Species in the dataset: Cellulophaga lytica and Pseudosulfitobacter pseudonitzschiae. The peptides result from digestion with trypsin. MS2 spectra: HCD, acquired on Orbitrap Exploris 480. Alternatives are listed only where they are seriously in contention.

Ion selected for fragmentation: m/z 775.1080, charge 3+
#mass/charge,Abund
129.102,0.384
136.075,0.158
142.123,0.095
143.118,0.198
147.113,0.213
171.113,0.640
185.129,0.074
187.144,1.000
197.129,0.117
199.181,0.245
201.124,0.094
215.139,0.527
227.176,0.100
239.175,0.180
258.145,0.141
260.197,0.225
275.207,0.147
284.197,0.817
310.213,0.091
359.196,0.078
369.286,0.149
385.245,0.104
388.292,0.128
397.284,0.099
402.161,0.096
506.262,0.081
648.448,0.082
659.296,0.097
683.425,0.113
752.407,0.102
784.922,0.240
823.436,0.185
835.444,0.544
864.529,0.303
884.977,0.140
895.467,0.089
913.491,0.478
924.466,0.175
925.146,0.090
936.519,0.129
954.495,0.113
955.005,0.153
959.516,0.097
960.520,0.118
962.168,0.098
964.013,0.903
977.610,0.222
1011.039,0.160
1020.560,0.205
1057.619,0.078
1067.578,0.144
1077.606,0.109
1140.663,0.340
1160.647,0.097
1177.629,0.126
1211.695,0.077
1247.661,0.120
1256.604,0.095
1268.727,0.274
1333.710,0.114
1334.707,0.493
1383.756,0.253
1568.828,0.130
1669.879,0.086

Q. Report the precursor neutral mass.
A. Applying (m/z − 1.00728) × 3 yields 2322.302 Da.

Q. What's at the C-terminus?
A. That is lysine (K).

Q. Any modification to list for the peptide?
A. Modifications to report: none.

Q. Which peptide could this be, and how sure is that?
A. VALITGVTGQDGAYLSEFLLKK (high, 90%)

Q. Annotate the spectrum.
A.
| m/z | ion |
|---|---|
| 129.102 | y1-H2O |
| 136.075 | imm Y |
| 143.118 | a2 |
| 147.113 | y1 |
| 171.113 | b2 |
| 185.129 | AL internal |
| 187.144 | IT-CO internal |
| 197.129 | IT-H2O internal |
| 199.181 | LI-CO internal |
| 201.124 | VT internal |
| 215.139 | IT internal |
| 227.176 | LI internal |
| 258.145 | TGV internal |
| 275.207 | y2 |
| 284.197 | b3 |
| 359.196 | TGVT internal |
| 369.286 | a4 |
| 385.245 | LITG internal |
| 388.292 | y3 |
| 397.284 | b4 |
| 402.161 | TGQD internal |
| 648.448 | y5 |
| 784.922 | y14²⁺ |
| 835.444 | y15²⁺ |
| 864.529 | y7 |
| 884.977 | y16²⁺ |
| 913.491 | y17²⁺ |
| 955.005 | y18-H2O²⁺ |
| 964.013 | y18²⁺ |
| 977.610 | y8 |
| 1020.560 | y19²⁺ |
| 1140.663 | y9 |
| 1211.695 | y10 |
| 1268.727 | y11 |
| 1383.756 | y12 |
| 1568.828 | y14 |
| 1669.879 | y15 |

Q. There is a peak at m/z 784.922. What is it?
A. The annotation at m/z 784.922 is y14²⁺, which stands for the last 14 residues (GQDGAYLSEFLLKK), charge 2+.

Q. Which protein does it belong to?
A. GDP-mannose 4,6-dehydratase (gmd, F0R9U1, Cellulophaga lytica), residues 6 to 27.

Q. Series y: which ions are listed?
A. y1, y2, y3, y5, y7, y8, y9, y10, y11, y12, y14, y15, y16, y17, y18 and y19.

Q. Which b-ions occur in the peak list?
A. b2, b3 and b4.